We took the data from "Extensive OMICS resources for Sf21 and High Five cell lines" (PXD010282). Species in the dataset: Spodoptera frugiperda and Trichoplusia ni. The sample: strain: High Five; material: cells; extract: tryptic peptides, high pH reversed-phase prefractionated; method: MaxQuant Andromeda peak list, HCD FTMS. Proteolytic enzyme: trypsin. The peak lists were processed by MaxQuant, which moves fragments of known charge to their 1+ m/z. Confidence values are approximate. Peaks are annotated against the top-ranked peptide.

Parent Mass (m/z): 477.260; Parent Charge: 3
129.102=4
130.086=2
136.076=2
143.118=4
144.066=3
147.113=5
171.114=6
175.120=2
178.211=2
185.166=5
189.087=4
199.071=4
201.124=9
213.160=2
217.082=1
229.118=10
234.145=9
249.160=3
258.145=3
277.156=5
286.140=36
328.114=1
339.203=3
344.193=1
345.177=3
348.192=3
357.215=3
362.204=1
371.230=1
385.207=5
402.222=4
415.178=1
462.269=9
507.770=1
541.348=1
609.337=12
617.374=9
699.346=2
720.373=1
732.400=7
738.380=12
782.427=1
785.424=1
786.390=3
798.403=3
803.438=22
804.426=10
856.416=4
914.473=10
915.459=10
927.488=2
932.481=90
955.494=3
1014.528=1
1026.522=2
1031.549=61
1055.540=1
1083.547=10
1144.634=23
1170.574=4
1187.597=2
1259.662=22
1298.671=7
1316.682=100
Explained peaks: 147.113 y1 +K, 234.145 y2 +S, 362.204 y3 +Q, 617.374 y5 +RV, 732.400 y6 +D, 803.438 y7 +A, 402.222 y7²⁺, 932.481 y8 +E, 1031.549 y9 +V, 1144.634 y10 +L, 1259.662 y11 +D, 1316.682 y12 +G, 171.114 b2 +IG, 286.140 b3 +D, 129.102 y1-H2O, 130.086 y1-NH3, 344.193 y3-H2O, 345.177 y3-NH3, 785.424 y7-H2O, 914.473 y8-H2O, 915.459 y8-NH3, 1014.528 y9-NH3, 507.770 y9-NH3²⁺, 1298.671 y12-H2O, 143.118 a2, 258.145 a3, 185.166 internal LV-CO, 201.124 internal DL-CO, 213.160 internal LV, 229.118 internal DL, 385.207 internal GDLV
Candidate sequences:
1. IGDLVEADRVQSK (0.99)
Monoisotopic mass: 1428.7573 Da
Intensity explained: 80%
Backbone bonds with an ion: 11 of 12
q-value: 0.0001
Measured neutral mass: 1428.758 Da
Residues the ladder does not order: R9-V10